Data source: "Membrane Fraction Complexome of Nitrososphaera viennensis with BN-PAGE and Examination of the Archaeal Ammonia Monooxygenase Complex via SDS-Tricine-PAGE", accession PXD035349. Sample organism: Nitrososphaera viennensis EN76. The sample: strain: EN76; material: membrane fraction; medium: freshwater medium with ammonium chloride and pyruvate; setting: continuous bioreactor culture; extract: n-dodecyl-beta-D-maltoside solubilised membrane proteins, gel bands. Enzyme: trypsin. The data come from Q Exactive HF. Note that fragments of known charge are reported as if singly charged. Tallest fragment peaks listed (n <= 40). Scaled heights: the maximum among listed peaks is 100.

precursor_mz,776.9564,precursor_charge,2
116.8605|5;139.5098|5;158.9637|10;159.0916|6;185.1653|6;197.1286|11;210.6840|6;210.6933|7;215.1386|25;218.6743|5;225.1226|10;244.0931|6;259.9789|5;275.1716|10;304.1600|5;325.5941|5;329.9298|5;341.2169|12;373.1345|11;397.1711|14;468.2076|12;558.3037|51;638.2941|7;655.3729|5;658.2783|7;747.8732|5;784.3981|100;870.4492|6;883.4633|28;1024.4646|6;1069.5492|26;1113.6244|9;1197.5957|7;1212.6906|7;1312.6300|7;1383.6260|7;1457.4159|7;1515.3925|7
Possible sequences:
- VLQVLDNLVNNAIK | 0.60
- another sequence or form | 0.40
Precursor neutral mass: 1551.898 Da
Ion assignments: 185.1653 a2 | 341.2169 b3 | 1113.6244 y10 | 1212.6906 y11